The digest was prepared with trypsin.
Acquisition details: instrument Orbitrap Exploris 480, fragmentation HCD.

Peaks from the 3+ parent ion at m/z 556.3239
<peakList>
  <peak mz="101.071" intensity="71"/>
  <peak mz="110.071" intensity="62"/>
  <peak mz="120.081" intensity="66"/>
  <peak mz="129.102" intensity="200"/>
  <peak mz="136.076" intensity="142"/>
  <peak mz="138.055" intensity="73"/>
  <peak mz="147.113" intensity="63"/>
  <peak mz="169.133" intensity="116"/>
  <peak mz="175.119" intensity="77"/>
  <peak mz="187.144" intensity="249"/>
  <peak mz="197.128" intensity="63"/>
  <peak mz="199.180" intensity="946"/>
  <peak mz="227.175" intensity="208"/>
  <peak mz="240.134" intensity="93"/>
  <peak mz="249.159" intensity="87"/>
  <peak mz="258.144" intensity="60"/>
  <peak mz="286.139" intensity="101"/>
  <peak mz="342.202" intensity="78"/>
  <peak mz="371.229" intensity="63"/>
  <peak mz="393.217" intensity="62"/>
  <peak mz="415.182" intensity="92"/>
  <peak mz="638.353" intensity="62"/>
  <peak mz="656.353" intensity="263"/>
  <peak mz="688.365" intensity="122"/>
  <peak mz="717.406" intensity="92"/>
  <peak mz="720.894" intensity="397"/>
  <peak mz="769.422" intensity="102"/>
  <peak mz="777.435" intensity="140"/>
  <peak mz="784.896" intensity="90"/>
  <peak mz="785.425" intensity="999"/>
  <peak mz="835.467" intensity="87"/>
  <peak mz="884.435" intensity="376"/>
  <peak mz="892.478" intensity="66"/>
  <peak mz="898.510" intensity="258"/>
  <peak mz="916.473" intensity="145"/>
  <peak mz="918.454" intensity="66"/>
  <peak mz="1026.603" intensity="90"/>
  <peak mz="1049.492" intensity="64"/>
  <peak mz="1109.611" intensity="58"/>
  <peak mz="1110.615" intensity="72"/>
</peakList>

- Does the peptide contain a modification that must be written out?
  No, none.

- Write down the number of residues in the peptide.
  Length: 15 residues.

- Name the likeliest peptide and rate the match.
  IIGDIEKLPANVQTR, probability 99%

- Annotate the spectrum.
  101.071	imm(Q)
175.119	y1
199.180	a2
227.175	b2
240.134	EK-H2O internal
258.144	EK internal
286.139	IGD internal
371.229	IEK internal
393.217	y7++
415.182	GDIE internal
720.894	y13++
777.435	y14++
785.425	y7
898.510	y8
1026.603	y9